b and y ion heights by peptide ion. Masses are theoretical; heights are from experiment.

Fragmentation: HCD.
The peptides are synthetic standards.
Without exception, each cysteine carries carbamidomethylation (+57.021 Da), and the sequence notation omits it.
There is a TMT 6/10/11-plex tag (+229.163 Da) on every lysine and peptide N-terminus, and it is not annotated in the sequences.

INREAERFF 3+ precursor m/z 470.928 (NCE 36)
166.086 = 43 (y1)
313.155 = 19 (y2)
371.724 = 42 (b4^2)
407.243 = 39 (b5^2)
469.256 = 42 (y3)
471.764 = 100 (b6^2)
598.298 = 79 (y4)
669.336 = 78 (y5)
742.441 = 5 (b4)
798.378 = 30 (y6)
813.478 = 9 (b5)
942.521 = 16 (b6)

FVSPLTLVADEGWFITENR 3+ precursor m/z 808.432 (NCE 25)
175.119 = 20 (y1)
289.162 = 20 (y2)
418.204 = 25 (y3)
519.252 = 81 (y4)
563.339 = 32 (b3)
632.336 = 39 (y5)
773.476 = 27 (b5)
779.405 = 100 (y6)
874.524 = 49 (b6)
965.484 = 46 (y7)
987.608 = 51 (b7)
1022.505 = 86 (y8)
1086.676 = 36 (b8)
1151.548 = 25 (y9)
1266.575 = 58 (y10)
1337.612 = 61 (y11)
1458.804 = 27 (b12)

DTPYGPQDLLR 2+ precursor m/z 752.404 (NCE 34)
175.119 = 69 (y1)
288.203 = 8 (y2)
345.197 = 96 (b1)
401.287 = 100 (y3)
446.245 = 67 (b2)
516.314 = 6 (y4)
529.785 = 3 (y9^2)
580.309 = 2 (y10^2)
706.361 = 39 (b4)
741.425 = 11 (y6)
763.382 = 41 (b5)
798.447 = 17 (y7)
961.510 = 7 (y8)
988.494 = 4 (b7)
1058.563 = 42 (y9)
1103.521 = 31 (b8)
1159.611 = 31 (y10)
1216.605 = 8 (b9)
1329.689 = 6 (b10)

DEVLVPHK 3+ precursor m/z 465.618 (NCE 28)
257.171 = 29 (y2^2)
305.697 = 100 (y3^2)
355.232 = 3 (y4^2)
376.276 = 11 (y1)
474.240 = 3 (b2)
513.335 = 6 (y2)
573.308 = 8 (b3)
610.387 = 14 (y3)
686.392 = 17 (b4)
785.461 = 5 (b5)

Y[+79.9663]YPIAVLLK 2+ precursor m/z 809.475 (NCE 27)
376.276 = 100 (y1)
473.200 = 54 (b1)
489.360 = 57 (y2)
602.444 = 67 (y3)
636.263 = 75 (b2)
701.512 = 36 (y4)
772.549 = 56 (y5)
846.400 = 55 (b4)
917.437 = 32 (b5)
982.686 = 66 (y7)
1016.506 = 41 (b6)
1129.590 = 28 (b7)
1145.750 = 20 (y8)
1242.674 = 29 (b8)